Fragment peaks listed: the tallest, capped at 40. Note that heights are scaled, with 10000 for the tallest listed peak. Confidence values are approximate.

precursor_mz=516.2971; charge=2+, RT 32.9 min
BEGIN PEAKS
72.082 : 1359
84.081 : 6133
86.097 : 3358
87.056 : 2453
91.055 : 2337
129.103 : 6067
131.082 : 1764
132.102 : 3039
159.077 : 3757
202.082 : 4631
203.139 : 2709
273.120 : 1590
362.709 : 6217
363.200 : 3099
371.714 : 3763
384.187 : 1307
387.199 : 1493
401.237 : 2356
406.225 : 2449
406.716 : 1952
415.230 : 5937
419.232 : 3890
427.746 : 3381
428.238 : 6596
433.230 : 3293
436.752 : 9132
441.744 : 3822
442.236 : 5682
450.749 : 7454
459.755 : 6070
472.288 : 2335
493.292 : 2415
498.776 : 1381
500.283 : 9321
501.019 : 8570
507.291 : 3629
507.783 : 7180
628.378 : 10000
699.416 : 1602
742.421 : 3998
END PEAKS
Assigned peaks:
  132.102 y1
  203.139 y2
  387.199 b3
  500.283 b4
  628.378 b5
  742.421 b6
  371.714 b6++
  415.230 b7++
  450.749 b8++
  362.709 b6-H2O++
  363.200 b6-NH3++
  406.225 b7-H2O++
  406.716 b7-NH3++
  441.744 b8-H2O++
  442.236 b8-NH3++
  472.288 a4
  507.291 p-H2O++
  507.783 p-NH3++
  131.082 SA-CO internal
  159.077 SA internal
  202.082 NS internal
  273.120 NSA internal
  84.081 imm(K-NH3)
  86.097 imm(L/I)
  87.056 imm(N)
Hits:
#1 RETLKNSAL (prob. 99%)
Precursor error: +2.5 ppm | Explained intensity: 64% | Bond coverage: 6 of 8 | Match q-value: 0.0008 | Protein match: Glutamine--tRNA ligase (QARS1, P47897) | Neutral mass: 1030.580 Da | Order taken from the database: R1-T3

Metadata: The biological source of the sample is Homo sapiens. Conditions of this sample: strain: HAP1; material: cultured cells; extract: HLA class I immunopeptides (W6/32 immunoprecipitation). Proteolytic digestion was not part of the sample preparation. Run on Q Exactive HF, fragmented with HCD.